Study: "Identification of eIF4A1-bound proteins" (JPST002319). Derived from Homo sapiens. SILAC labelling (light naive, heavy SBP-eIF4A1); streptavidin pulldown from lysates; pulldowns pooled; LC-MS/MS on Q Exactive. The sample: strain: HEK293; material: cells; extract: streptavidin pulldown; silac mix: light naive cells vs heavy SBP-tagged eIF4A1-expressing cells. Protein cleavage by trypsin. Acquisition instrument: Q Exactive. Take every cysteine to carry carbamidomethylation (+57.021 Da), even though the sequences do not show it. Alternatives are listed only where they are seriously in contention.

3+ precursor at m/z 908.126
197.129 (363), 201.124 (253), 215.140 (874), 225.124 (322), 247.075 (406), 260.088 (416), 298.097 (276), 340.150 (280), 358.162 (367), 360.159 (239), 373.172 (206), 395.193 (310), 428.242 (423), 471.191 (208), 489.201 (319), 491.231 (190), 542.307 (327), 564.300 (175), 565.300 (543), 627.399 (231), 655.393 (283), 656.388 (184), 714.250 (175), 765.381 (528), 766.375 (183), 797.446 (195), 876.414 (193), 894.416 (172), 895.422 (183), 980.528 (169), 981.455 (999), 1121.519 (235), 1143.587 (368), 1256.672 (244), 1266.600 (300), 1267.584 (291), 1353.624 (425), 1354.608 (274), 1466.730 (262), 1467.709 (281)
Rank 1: EIDMLLK[Label:13C(6)15N(2)]EYLLSGDISEAEHCLK[Label:13C(6)15N(2)]
Conf.: very high
PTMs: a heavy SILAC label on K7 and a heavy SILAC label on K23; Calculated monoisotopic mass: 2721.3576 Da; Backbone bonds with an ion: 12 of 22; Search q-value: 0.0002; Residues the ladder does not order: E1-D3, L5-E8, G13-I15, A18-E19, C21-K23
Peak assignments: LS internal at 201.124; a2 at 215.140; b2-H2O at 225.124; DM internal at 247.075; SGD internal at 260.088; HC internal at 298.097; b3-H2O at 340.150; b3 at 358.162; IDM internal at 360.159; LSGD internal at 373.172; y3 at 428.242; b4-H2O at 471.191; b4 at 489.201; y8^2 at 491.231; LK[Label:13C(6)15N(2)]EY internal at 542.307; y4 at 565.300; y6 at 765.381; y7-H2O at 876.414; y7 at 894.416; y7 M+1 at 895.422; b8 at 980.528; y8 at 981.455; b9 at 1143.587; b10 at 1256.672; y11 at 1266.600; y12 at 1353.624